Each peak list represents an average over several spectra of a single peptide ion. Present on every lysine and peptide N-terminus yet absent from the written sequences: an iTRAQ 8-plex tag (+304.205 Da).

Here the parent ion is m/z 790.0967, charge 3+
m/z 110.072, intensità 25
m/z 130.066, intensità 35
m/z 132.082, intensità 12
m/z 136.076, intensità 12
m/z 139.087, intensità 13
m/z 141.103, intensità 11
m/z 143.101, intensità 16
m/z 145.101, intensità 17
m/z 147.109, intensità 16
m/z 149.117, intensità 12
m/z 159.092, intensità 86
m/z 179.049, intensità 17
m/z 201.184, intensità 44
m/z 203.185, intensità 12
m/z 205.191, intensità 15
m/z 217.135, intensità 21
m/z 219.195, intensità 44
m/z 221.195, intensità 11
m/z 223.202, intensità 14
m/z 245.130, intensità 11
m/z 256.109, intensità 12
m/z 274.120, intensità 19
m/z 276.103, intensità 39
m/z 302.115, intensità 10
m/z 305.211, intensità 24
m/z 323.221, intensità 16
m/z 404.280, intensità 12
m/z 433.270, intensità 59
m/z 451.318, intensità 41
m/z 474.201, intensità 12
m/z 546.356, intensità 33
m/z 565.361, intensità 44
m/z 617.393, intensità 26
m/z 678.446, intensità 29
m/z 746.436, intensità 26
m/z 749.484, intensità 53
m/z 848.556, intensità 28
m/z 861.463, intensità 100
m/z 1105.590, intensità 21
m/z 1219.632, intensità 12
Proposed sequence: QLAEDPFNN[+0.9840]WVALNK (0.75); QLAEDPFN[+0.9840]NWVALNK (0.20)
Positional isomers that this scan does not fully resolve.
Protein: Small ribosomal subunit protein bS1 (rpsA, P0AG67) | Organism: Escherichia coli
Interpreted peaks under the best match:
451.318: y1
565.361: y2
678.446: y3
749.484: y4
848.556: y5
433.270: b1
546.356: b2
617.393: b3
746.436: b4
861.463: b5
1105.590: b7
1219.632: b8
217.135: int. PF-CO
245.130: int. PF
274.120: int. N[+0.9840]W-CO
302.115: int. N[+0.9840]W
474.201: int. DPFN
159.092: imm W
305.211: intact tag

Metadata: Species of origin: Escherichia coli. The fragments were produced by HCD.